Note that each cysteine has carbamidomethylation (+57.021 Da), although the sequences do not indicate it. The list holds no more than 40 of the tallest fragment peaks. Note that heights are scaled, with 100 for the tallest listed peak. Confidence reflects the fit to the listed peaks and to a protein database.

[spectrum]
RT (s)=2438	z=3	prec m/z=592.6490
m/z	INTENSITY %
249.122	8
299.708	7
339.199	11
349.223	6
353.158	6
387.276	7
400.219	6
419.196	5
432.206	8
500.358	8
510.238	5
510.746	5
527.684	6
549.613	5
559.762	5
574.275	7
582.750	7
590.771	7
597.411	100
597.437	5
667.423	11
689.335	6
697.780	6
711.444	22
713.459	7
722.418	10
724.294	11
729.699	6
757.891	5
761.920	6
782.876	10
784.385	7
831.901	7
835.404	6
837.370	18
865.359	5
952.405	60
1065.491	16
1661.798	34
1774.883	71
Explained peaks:
y3 387.276
b8++ 419.196
y4 500.358
y5 597.411
b7 724.294
b9 952.405
b10 1065.491
Ranked matches:
1. GGEHLDDLDLNPLLVR: 90%
Modifications: none; Formula: C77H126N22O26; Monoisotopic mass: 1774.9214 Da; Precursor error: +2.1 ppm; Cleavages seen: 7 of 15; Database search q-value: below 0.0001; Organism: Caulobacter vibrioides

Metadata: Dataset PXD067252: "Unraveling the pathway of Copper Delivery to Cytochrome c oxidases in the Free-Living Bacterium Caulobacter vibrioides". The sample was obtained from Caulobacter vibrioides NA1000. Recorded for this sample: strain: NA1000; material: whole cells. The digest was prepared with trypsin. Run on timsTOF Pro.